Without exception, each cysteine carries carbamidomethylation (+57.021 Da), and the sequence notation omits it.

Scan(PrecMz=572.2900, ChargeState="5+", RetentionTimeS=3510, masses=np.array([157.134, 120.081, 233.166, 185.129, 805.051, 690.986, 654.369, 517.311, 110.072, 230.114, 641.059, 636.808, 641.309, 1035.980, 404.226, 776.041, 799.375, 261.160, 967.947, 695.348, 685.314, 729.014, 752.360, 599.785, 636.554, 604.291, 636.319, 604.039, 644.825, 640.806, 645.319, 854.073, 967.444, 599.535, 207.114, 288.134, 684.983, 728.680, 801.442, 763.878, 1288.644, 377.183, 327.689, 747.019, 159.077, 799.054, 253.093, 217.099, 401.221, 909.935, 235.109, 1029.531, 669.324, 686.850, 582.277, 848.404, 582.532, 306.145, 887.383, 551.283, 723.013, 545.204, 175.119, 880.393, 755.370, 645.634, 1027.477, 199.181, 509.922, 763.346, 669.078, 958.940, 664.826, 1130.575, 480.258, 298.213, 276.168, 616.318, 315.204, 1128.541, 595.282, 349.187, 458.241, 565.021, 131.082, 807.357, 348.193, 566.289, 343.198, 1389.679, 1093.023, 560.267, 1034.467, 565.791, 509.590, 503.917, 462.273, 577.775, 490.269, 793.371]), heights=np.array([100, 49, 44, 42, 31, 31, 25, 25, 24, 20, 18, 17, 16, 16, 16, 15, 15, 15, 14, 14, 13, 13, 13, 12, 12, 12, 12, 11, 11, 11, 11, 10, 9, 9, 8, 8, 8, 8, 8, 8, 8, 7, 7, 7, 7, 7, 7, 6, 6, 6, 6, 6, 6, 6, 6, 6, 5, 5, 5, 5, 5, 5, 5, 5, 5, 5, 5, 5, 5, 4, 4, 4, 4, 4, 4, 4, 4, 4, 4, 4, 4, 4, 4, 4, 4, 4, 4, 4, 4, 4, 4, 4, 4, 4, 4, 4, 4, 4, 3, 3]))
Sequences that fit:
1. AIIFSAAIHDYEHTGTTNNFHIQTR (0.99)
Modifications: none | Formula: C127H189N37O39 | Monoisotopic mass: 2856.3943 Da | Mass error: +6.7 ppm | Bond coverage: 22 of 24 | From protein: Dual specificity calcium/calmodulin-dependent 3',5'-cyclic nucleotide phosphodiesterase 1C (PDE1C, Q14123) | Protein's organism: Homo sapiens | Measured neutral mass: 2856.414 Da
Identified fragments:
110.072  Imm-H
120.081  Imm-F
131.082  internal SA-CO
157.134  a2
159.077  internal SA
175.119  y1
185.129  b2
207.114  internal FS-CO
217.099  internal FS-H2O
230.114  internal QT
233.166  internal IF-CO
235.109  internal FS
253.093  internal HD
261.160  internal IF
276.168  y2
288.134  internal FSA-H2O
298.213  b3
306.145  internal FSA
327.689  y5 2+
343.198  internal IQT
348.193  internal IFS
377.183  internal FSAA
401.221  y6 2+
404.226  y3
458.241  y7 2+
480.258  internal HIQT
509.590  y13 3+
509.922  y13 3+ isotope
517.311  y4
545.204  internal HDYE
565.791  y9 2+
566.289  y9 2+ isotope
616.318  y10 2+
636.319  y11-NH3 2+
644.825  y11 2+
654.369  y5
690.986  y17 3+
695.348  y12 2+
728.680  y18 3+
729.014  y18 3+ isotope
752.360  y19 3+
755.370  y13-NH3 2+
763.878  y13 2+
776.041  y20 3+
801.442  y6
805.051  y21 3+
854.073  y22 3+
909.935  y15 2+
958.940  y16-NH3 2+
967.444  y16 2+
967.947  y16 2+ isotope
1029.531  y8
1035.980  y17 2+
1130.575  y9
1288.644  y11

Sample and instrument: The sample was prepared from Homo sapiens. Precursors were fragmented using HCD.